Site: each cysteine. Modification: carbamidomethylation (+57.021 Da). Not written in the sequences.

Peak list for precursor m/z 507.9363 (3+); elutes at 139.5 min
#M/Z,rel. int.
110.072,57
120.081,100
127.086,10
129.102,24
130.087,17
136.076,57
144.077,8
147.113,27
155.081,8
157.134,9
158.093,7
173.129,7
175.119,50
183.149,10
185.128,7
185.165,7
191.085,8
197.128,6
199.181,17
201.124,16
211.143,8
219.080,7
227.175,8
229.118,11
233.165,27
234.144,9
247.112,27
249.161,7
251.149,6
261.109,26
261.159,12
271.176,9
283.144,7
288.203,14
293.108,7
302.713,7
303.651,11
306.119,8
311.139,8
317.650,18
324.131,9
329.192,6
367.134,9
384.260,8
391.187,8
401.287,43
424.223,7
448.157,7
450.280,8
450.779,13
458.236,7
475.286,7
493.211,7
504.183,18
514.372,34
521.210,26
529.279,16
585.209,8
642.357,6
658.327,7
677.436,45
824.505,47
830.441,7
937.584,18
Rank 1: M(ox)ADNHLFYILIR
Conf.: confident
Modifications: oxidation on M1
Calculated mass: 1520.7810 Da
Mass error: +4.0 ppm
Intensity explained: 62%
Bonds covered: 8 of 11
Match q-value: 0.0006
Source protein: CaDmium Responsive (cdr-4, G5EDZ7)
Residues: 136-147
Taxon: Caenorhabditis elegans
Precursor neutral mass: 1520.787 Da
Interpreted peaks: [(120.081, "immonium F"), (110.072, "immonium H"), (136.076, "immonium Y"), (175.119, "y1"), (824.505, "y6"), (677.436, "y5"), (401.287, "y3"), (514.372, "y4"), (233.165, "internal LF-CO"), (521.210, "b5-CH4SO"), (937.584, "y7"), (199.181, "internal IL-CO"), (288.203, "y2"), (261.159, "internal LF"), (367.134, "internal DNH"), (271.176, "y2-NH3"), (311.139, "internal FY"), (384.260, "y3-NH3"), (191.085, "a2"), (155.081, "b2-CH4SO"), (227.175, "internal IL"), (585.209, "b5"), (283.144, "internal FY-CO"), (158.093, "y1-NH3"), (219.080, "b2"), (293.108, "b5++"), (424.223, "internal LFY"), (251.149, "internal HL")]

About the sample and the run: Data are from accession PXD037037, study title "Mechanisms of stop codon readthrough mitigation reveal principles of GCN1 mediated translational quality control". Species in the dataset: Caenorhabditis elegans and Homo sapiens. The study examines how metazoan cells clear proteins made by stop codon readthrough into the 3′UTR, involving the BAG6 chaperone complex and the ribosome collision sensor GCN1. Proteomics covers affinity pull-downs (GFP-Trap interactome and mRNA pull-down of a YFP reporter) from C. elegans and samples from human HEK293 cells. Protein digestion was performed with trypsin. These are HCD spectra acquired on Q Exactive HF.